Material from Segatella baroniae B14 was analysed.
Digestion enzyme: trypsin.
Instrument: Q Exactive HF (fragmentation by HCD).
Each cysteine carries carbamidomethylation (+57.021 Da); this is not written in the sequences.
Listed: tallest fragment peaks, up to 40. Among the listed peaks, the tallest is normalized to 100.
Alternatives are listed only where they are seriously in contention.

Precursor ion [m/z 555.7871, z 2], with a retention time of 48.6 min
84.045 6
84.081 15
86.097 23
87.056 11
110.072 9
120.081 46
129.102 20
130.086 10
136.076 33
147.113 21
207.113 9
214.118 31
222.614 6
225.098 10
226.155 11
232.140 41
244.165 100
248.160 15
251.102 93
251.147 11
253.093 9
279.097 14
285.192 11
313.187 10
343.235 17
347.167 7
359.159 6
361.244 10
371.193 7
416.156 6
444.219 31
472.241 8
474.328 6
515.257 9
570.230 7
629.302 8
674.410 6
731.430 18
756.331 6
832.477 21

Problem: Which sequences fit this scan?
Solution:
- DYTGAEIITK (prob. 0.99)

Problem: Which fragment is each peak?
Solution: immonium E-H2O (84.045), immonium K-NH3 (84.081), immonium L/I (86.097), y1-H2O (129.102), y1-NH3 (130.086), immonium Y (136.076), y1 (147.113), y2 (248.160), a2 (251.102), b2 (279.097), y3-H2O (343.235), TGAE internal (359.159), y3 (361.244), GAEI internal (371.193), y4 (474.328), y6 (674.410), y7 (731.430), y8 (832.477)
Likely co-fragmented peptide: DHYATVSFNNAPDGR, 3+, precursor 555.25. Ions: y2 (232.140), b2 (253.093), y3 (347.167), b3 (416.156), y4 (444.219), y5 (515.257), y6 (629.302)